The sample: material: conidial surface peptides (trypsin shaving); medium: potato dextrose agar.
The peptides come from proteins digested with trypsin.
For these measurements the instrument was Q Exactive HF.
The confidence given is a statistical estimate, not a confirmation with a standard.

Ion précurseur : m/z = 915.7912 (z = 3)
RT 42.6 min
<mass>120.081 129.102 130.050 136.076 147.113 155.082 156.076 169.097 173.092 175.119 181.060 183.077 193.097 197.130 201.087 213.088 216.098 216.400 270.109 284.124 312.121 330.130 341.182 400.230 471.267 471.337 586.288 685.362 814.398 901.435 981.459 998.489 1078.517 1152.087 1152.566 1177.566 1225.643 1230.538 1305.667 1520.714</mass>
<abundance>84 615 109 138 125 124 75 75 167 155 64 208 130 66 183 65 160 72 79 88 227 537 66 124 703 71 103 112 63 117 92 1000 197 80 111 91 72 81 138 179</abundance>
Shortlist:
#1 EAEIPPERETVGPDVKPSEVDAPAGR, probability 99%
Formula: C117H189N33O43
Mass error: -3.6 ppm
Bond coverage: 13 of 25
Order taken from the database: E1-A2, P5-T10, V11-D14, V15-K16, P23-G25
Fragment matches: 175.119: y1, 400.230: y4, 471.267: y5, 586.288: y6, 685.362: y7, 814.398: y8, 901.435: y9, 998.489: y10, 1225.643: y12, 1152.087: y22^2, 201.087: b2, 330.130: b3, 1152.566: b10, 1520.714: b14, 981.459: y10-NH3, 183.077: b2-H2O, 312.121: b3-H2O, 173.092: a2, 155.082: internal-GP, 169.097: internal-AP, 213.088: internal-PD, 270.109: internal-GPD, 284.124: internal-DAP